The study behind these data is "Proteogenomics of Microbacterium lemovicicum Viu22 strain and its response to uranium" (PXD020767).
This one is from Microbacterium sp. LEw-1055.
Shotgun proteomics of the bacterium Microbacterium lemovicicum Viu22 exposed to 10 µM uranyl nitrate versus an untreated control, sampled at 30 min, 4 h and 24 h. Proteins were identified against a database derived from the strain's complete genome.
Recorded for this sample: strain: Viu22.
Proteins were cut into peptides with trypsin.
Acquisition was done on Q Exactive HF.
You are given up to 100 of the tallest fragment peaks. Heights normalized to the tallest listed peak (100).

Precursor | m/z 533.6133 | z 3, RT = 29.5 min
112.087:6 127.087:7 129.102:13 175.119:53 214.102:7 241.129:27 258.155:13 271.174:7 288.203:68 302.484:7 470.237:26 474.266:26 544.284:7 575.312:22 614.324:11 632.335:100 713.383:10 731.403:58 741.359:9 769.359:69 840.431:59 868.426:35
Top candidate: TRPDGQGGVVGTGELR (99%)
Chemical formula: C65H111N23O24
Calculated mass: 1597.8172 Da
Precursor error: +0.5 ppm
Matched intensity: 92%
Cleavages seen: 9 of 15
Measured neutral mass: 1597.818 Da
Order not fixed by the main ion series: T1-R2, P3-D4, G5-G8, G13-E14
Annotated peaks:
immonium R-NH3	112.087
y1	175.119
b2-NH3	241.129
b2	258.155
y2-NH3	271.174
y2	288.203
b4	470.237
y4	474.266
y5	575.312
y6-H2O	614.324
y6	632.335
y7	731.403
a8	741.359
b8	769.359
a9	840.431
b9	868.426